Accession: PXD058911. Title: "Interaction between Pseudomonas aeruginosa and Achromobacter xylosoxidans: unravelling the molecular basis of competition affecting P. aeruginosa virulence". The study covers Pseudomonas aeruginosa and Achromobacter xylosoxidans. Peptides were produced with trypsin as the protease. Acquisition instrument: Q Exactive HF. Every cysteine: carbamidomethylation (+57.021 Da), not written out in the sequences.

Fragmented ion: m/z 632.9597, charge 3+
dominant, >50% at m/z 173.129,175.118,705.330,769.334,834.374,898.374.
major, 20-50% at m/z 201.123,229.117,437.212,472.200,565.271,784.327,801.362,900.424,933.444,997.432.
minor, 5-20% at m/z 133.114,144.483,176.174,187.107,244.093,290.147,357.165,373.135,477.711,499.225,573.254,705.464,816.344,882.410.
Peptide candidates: {"SLENELDVVEGM[+15.9949]QFDR": "secure"}
Chemical formula: C79H125N21O31S
Monoisotopic mass: 1895.8571 Da
Precursor mass error: +0.1 ppm
Explained intensity: 88%
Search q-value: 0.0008
Protein: Chaperonin GroEL (groL, A0A2T5CXS4)
Measured neutral mass: 1895.857 Da
Explained peaks:
a(2): 173.129
y(1): 175.118
b(2): 201.123
int(LD): 229.117
int(EN): 244.093
y(2): 290.147
int(ENE): 373.135
y(3): 437.212
int(NELD): 472.200
y(8)^2: 499.225
y(4): 565.271
b(5): 573.254
y(6)-CH4SO: 705.330
y(6): 769.334
b(7)-NH3: 784.327
b(7): 801.362
y(7)-CH4SO: 834.374
b(8)-H2O: 882.410
y(7): 898.374
b(8): 900.424
y(8)-CH4SO: 933.444
y(8): 997.432